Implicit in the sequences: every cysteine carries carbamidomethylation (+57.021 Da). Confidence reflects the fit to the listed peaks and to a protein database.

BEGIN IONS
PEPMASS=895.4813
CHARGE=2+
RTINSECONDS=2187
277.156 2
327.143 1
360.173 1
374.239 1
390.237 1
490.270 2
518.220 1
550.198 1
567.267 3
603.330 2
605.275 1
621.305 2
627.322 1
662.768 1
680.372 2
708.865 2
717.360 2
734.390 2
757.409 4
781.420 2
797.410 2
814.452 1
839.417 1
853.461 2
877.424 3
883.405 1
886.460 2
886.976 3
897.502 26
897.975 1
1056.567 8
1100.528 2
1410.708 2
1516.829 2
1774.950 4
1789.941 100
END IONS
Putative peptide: YILMNVPNDKIDAVGK
Confidence: fairly high
Could also be: none close
Modified residues: none
Elemental formula: C80H132N20O24S
Theoretical neutral mass: 1788.9444 Da
Intensity explained: 65%
Backbone bonds with an ion: 4 of 15
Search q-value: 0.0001
From protein: ATP phosphoribosyltransferase (hisG, A0A1M5SSD8)
Protein's organism: Flavobacterium johnsoniae
Neutral mass: 1788.948 Da
Peak annotations: b2 = 277.16, y4 = 374.24, b3 = 390.24, b12²⁺ = 708.87, b6-NH3 = 717.36, b6 = 734.39, y14²⁺ = 757.41, p-H2O²⁺ = 886.46, p-NH3²⁺ = 886.98, y10 = 1056.57, p = 1789.94

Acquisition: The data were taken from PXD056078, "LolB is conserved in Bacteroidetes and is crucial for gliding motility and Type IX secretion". Origin (species): Flavobacterium johnsoniae. The protein sample was treated with trypsin for digestion. MS used: timsTOF Pro.